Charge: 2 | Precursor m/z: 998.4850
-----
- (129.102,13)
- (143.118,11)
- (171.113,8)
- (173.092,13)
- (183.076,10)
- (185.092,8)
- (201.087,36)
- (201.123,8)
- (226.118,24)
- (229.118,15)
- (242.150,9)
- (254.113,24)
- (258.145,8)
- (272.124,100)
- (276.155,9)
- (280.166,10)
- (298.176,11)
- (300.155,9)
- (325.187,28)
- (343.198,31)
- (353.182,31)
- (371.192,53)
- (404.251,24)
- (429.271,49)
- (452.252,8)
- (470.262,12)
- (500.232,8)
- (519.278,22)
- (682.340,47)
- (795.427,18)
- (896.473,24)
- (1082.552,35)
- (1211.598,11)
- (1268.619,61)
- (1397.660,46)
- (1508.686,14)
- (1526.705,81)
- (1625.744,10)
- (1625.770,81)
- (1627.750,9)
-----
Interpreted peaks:
m/z 276.155: y(2)
m/z 404.251: y(3)
m/z 519.278: y(4)
m/z 682.340: y(5)
m/z 795.427: y(6)
m/z 896.473: y(7)
m/z 1082.552: y(8)
m/z 1211.598: y(9)
m/z 1268.619: y(10)
m/z 1397.660: y(11)
m/z 1526.705: y(12)
m/z 1625.770: y(13)
m/z 201.087: b(2)
m/z 272.124: b(3)
m/z 371.192: b(4)
m/z 470.262: b(5)
m/z 129.102: y(1)-H2O
m/z 258.145: y(2)-H2O
m/z 1508.686: y(12)-H2O
m/z 183.076: b(2)-H2O
m/z 254.113: b(3)-H2O
m/z 353.182: b(4)-H2O
m/z 452.252: b(5)-H2O
m/z 173.092: a(2)
m/z 343.198: a(4)
m/z 143.118: internal-AV-CO
m/z 171.113: internal-AV
m/z 201.123: internal-VE-CO
m/z 229.118: internal-VE
m/z 242.150: internal-AAV
Proposed sequence: EAAVVEEGEWTIYDKEK
How sure: confident, 99%
Matched intensity: 84%; Cleavages seen: 14 of 16; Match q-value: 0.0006; Protein: Nitric-oxide reductase (MELA_02434, A0A564ZL33); Location: 783-799

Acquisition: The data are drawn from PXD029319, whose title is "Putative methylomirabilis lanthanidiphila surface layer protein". The sample analysed here came from Candidatus Methylomirabilis lanthanidiphila. SDS-boiled, ultracentrifuged S-layer enrichment; urea denaturation, DTT/iodoacetamide, trypsin or chymotrypsin digestion, Oasis HLB desalting; nanoLC C18 gradient, Q Exactive Plus, Top10 DDA. Sample details: material: enriched S-layer patches from bioreactor enrichment culture; medium: nitrite mineral medium with methane; extract: S-layer enrichment (SDS boiling, ultracentrifugation). Proteins were proteolysed with trypsin.